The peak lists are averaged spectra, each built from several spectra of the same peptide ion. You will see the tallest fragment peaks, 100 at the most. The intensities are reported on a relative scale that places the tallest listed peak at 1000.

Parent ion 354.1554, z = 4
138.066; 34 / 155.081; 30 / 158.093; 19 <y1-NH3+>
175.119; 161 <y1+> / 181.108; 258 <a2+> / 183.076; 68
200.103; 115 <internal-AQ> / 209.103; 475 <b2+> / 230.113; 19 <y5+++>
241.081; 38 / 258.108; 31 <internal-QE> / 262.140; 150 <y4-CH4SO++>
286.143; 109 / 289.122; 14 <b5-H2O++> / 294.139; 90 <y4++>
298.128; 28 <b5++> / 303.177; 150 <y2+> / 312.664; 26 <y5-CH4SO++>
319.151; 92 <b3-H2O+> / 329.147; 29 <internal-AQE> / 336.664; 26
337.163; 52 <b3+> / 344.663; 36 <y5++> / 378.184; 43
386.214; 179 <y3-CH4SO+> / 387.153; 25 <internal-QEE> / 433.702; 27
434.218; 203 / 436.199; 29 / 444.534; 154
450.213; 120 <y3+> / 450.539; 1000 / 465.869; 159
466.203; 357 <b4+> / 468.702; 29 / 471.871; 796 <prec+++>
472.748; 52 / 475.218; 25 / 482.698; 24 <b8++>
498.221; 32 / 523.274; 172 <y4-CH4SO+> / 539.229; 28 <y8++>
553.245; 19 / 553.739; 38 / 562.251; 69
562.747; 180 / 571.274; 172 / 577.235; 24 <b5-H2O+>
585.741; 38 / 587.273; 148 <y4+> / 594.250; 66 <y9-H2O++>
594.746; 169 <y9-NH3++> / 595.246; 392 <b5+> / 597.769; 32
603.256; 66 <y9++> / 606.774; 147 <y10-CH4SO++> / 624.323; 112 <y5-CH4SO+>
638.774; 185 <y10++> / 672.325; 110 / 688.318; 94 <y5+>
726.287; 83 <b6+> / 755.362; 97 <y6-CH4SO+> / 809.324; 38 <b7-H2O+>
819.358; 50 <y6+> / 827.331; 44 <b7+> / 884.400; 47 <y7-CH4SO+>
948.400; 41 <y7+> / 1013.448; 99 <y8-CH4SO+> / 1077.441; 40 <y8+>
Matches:
  HAQEEMTHM(+15.99)QR (probable, 95%)
Modifications: oxidation on M9
Calculated mass: 1412.5925 Da
Intensity explained: 66%
Bond coverage: 10 of 10
Protein's organism: Escherichia coli

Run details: The sample was prepared from Escherichia coli. Fragmentation was done with HCD.